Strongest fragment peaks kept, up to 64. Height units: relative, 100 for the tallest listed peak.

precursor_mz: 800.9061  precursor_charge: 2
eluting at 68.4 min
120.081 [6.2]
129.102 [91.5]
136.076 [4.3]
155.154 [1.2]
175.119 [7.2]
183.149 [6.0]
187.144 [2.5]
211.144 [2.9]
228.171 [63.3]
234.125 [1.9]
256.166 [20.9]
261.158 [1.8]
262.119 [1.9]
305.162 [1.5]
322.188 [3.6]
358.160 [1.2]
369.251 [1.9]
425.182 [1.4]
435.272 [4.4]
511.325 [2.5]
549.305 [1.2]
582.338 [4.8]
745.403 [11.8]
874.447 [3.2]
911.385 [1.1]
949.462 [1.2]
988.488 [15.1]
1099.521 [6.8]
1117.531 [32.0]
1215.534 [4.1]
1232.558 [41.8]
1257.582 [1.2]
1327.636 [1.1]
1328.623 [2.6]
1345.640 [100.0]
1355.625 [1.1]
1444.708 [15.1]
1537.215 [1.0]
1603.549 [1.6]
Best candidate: (cam)-VVLDENEYFLFR, probability 80%
Neutral mass: 1599.798 Da
Fragment matches: y1 = 175.119; y2 = 322.188; y3 = 435.272; y4 = 582.338; y5 = 745.403; y6 = 874.447; y7 = 988.488; y8 = 1117.531; y9 = 1232.558; y10 = 1345.640; y11 = 1444.708; b2 = 256.166; b3 = 369.251; y2-NH3 = 305.162; y8-H2O = 1099.521; y9-NH3 = 1215.534; y10-H2O = 1327.636; y10-NH3 = 1328.623; a1 = 129.102; a2 = 228.171; int. FL = 261.158; int. LDE = 358.160; immonium F = 120.081; immonium Y = 136.076

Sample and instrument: Organism(s): Schistosoma mansoni. Conditions of this sample: material: esophageal fragment; time: adult, 45 days after mouse infection. Proteins were digested with trypsin.